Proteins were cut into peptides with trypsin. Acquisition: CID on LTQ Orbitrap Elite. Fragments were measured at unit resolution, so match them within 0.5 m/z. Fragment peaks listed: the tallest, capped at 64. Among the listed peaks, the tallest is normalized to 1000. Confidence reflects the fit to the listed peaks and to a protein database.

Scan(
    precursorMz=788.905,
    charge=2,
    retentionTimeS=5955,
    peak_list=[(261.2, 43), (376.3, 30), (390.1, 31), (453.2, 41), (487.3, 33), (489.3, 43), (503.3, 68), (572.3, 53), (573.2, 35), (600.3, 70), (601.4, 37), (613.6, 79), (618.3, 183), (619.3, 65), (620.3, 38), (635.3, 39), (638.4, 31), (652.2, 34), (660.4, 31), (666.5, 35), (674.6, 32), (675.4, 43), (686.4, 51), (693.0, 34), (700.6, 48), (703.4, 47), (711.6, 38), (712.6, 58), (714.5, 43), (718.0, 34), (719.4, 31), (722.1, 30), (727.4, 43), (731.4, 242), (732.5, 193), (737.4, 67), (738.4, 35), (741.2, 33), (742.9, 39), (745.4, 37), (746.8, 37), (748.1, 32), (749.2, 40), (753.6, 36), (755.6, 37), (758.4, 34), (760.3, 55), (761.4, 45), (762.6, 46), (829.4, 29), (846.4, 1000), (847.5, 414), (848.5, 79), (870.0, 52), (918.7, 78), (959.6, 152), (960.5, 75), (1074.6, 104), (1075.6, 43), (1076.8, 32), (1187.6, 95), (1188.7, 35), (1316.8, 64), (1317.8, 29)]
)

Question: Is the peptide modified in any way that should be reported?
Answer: No, none.

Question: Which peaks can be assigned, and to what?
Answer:
y4: 489.3
y7: 846.4
y8: 959.6
y9: 1074.6
y10: 1187.6
y11: 1316.8
b2: 261.2
b4: 503.3
b6: 731.4
y7-17: 829.4
a6: 703.4
y5 or b5: 618.3
y7 13C: 847.5
y8 13C: 960.5
y9 13C: 1075.6
y10 13C: 1188.7
y11 13C: 1317.8

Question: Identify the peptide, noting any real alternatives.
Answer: FLELDIPMENLSR
Match confidence: near certain

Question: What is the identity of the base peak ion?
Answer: m/z 846.4 is identified as y7, representing the last 7 residues (PMENLSR), charge 1+.

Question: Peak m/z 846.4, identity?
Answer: The signal at m/z 846.4 is annotated y7: the last 7 residues (PMENLSR), charge 1+.